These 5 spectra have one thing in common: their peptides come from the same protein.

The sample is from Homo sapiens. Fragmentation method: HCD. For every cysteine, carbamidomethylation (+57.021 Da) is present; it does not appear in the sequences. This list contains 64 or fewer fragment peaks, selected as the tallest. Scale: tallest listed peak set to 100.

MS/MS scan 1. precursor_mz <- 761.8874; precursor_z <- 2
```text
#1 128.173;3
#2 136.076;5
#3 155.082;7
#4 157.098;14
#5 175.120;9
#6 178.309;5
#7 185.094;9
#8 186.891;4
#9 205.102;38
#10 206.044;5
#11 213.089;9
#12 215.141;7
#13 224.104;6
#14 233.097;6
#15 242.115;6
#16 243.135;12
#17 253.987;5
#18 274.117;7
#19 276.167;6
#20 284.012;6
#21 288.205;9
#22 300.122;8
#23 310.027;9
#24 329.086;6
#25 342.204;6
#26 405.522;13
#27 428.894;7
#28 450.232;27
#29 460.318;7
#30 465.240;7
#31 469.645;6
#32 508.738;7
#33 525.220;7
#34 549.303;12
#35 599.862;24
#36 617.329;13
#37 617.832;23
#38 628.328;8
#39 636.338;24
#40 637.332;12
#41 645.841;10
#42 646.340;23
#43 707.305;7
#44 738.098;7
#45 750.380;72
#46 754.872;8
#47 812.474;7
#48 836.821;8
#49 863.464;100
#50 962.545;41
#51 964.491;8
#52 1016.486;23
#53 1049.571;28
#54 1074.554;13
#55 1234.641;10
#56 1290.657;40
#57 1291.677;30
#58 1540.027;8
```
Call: TMGPSSVINSVSTSR
Estimated confidence: 99%
Peak assignments:
- 155.082: internal GP
- 157.098: internal PS-CO
- 175.120: y_1
- 185.094: internal PS
- 205.102: a_2
- 224.104: internal GPS-H2O
- 233.097: b_2
- 242.115: internal GPS
- 450.232: y_4
- 549.303: y_5
- 617.329: y_12^2+
- 636.338: y_6
- 637.332: y_13-NH3^2+
- 645.841: y_13^2+
- 750.380: y_7
- 863.464: y_8
- 1049.571: y_10

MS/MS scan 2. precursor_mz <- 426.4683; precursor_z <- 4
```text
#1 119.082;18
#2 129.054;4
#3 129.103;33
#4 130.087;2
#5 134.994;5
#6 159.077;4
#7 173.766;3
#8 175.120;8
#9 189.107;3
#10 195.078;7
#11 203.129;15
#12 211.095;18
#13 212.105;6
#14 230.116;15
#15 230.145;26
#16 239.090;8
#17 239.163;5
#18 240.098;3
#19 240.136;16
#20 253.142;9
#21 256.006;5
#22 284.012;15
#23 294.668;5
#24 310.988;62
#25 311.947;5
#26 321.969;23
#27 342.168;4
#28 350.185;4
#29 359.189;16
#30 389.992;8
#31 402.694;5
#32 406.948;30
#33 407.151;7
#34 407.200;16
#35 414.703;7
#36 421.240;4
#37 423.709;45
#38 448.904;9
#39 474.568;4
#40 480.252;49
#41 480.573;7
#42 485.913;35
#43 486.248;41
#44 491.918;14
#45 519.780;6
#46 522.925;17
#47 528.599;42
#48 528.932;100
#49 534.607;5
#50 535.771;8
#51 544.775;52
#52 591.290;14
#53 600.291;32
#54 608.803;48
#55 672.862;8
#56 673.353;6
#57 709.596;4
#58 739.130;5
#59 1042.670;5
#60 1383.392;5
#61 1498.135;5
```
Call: TQEKQELEEEQRR
Estimated confidence: 99%
Peak assignments:
- 175.120: y_1
- 212.105: b_2-H2O
- 230.116: b_2
- 230.145: y_3^2+
- 294.668: y_4^2+
- 350.185: y_5-H2O^2+
- 359.189: y_5^2+
- 414.703: y_6-H2O^2+
- 423.709: y_6^2+
- 448.904: y_10^3+
- 480.252: y_7^2+
- 491.918: y_11^3+
- 534.607: y_12^3+
- 535.771: y_8-H2O^2+
- 544.775: y_8^2+
- 600.291: y_9-NH3^2+
- 608.803: y_9^2+

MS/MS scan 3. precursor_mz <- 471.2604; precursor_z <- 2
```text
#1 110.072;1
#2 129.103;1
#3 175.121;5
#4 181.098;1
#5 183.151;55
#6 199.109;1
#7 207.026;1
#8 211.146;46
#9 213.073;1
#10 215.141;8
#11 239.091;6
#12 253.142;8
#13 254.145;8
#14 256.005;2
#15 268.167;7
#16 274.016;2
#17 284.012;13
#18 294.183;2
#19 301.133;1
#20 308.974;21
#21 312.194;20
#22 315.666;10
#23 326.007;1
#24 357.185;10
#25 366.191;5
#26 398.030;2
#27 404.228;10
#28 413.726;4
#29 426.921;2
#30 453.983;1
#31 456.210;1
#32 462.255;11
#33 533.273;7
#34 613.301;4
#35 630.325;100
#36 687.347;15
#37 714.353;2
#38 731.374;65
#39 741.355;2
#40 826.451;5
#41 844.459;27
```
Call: PLTPETQR
Estimated confidence: 99%
Peak assignments:
- 175.121: y_1
- 181.098: internal TP-H2O
- 183.151: a_2
- 199.109: internal TP
- 211.146: b_2
- 215.141: internal LT
- 294.183: b_3-H2O
- 312.194: b_3
- 315.666: y_5^2+
- 357.185: y_6-H2O^2+
- 366.191: y_6^2+
- 404.228: y_3
- 413.726: y_7-H2O^2+
- 456.210: internal PETQ
- 462.255: parent-H2O^2+
- 533.273: y_4
- 613.301: y_5-NH3
- 630.325: y_5
- 714.353: y_6-NH3
- 731.374: y_6
- 826.451: y_7-H2O
- 844.459: y_7

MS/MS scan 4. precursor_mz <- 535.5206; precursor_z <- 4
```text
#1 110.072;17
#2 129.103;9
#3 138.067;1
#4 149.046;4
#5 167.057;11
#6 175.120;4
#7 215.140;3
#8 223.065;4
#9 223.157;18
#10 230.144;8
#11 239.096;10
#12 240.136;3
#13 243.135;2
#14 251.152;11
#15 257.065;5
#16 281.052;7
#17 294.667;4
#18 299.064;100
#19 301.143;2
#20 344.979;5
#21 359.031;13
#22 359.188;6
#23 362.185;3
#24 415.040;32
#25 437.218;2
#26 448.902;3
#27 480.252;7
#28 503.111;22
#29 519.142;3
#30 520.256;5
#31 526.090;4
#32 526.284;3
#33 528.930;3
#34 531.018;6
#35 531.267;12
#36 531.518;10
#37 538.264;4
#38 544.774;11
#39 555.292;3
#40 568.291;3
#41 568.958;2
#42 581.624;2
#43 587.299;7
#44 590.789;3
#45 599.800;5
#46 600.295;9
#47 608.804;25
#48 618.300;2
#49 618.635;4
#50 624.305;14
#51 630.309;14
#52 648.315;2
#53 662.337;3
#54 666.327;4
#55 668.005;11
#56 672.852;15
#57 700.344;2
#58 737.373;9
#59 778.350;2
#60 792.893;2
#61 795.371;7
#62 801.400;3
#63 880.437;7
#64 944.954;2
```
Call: HIEGTQEKQELEEEQRR
Estimated confidence: 99%
Peak assignments:
- 110.072: H immonium
- 175.120: y_1
- 215.140: internal IE-CO
- 223.157: a_2
- 230.144: y_3^2+
- 243.135: internal IE
- 251.152: b_2
- 294.667: y_4^2+
- 359.188: y_5^2+
- 362.185: b_3-H2O
- 437.218: b_4
- 448.902: y_10^3+
- 480.252: y_7^2+
- 520.256: b_5-H2O
- 531.018: parent-H2O^4+
- 531.267: parent-NH3^4+
- 531.518: parent-NH3^4+ isotope
- 538.264: b_5
- 544.774: y_8^2+
- 568.291: y_13^3+
- 587.299: y_14^3+
- 590.789: b_10^2+
- 599.800: y_9-H2O^2+
- 600.295: y_9-NH3^2+
- 608.804: y_9^2+
- 630.309: y_15^3+
- 648.315: b_6-H2O
- 666.327: b_6
- 668.005: y_16^3+
- 672.852: y_10^2+
- 700.344: y_5-NH3
- 737.373: y_11^2+
- 778.350: b_7-NH3
- 792.893: y_12-NH3^2+
- 795.371: b_7
- 801.400: y_12^2+
- 880.437: y_14^2+
- 944.954: y_15^2+

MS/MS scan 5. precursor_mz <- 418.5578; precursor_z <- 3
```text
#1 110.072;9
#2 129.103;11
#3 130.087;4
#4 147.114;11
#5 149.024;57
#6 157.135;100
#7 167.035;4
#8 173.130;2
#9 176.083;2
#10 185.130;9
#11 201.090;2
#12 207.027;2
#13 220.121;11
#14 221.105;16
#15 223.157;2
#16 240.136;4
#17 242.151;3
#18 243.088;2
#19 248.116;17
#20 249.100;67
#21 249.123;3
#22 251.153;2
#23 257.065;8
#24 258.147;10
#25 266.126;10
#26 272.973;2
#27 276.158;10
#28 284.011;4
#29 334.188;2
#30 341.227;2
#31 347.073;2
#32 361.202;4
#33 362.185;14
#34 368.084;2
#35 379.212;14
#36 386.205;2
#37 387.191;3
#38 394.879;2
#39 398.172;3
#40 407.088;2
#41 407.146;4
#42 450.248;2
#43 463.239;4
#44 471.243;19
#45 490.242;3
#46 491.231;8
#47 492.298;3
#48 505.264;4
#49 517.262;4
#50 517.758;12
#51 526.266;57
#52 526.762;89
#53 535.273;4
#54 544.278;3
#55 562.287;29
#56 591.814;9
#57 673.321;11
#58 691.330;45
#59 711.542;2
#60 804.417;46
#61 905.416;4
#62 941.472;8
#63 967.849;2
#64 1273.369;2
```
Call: AIQHIEGTQEK
Estimated confidence: 99%
Peak assignments:
- 110.072: H immonium
- 129.103: y_1-H2O
- 130.087: y_1-NH3
- 147.114: y_1
- 157.135: a_2
- 185.130: b_2
- 223.157: internal HI-CO
- 242.151: internal IQ
- 251.153: internal HI
- 258.147: y_2-H2O
- 266.126: internal QH
- 276.158: y_2
- 379.212: internal IQH
- 386.205: y_3-H2O
- 387.191: y_3-NH3
- 394.879: y_10^3+
- 450.248: b_4
- 471.243: y_8^2+
- 492.298: internal IQHI
- 505.264: y_4
- 526.266: y_9-H2O^2+
- 526.762: y_9-NH3^2+
- 535.273: y_9^2+
- 544.278: y_5-H2O
- 562.287: y_5
- 591.814: y_10^2+
- 673.321: y_6-H2O
- 691.330: y_6
- 804.417: y_7
- 941.472: y_8

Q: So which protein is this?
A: Transcription factor AP-4 (TFAP4, Q01664).

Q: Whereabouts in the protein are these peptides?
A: PLTPETQR (35-42), TMGPSSVINSVSTSR (252-266), AIQHIEGTQEK (275-285), HIEGTQEKQELEEEQRR (278-294), TQEKQELEEEQRR (282-294).

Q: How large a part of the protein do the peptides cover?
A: Out of 338 residues, 43; that is 13%.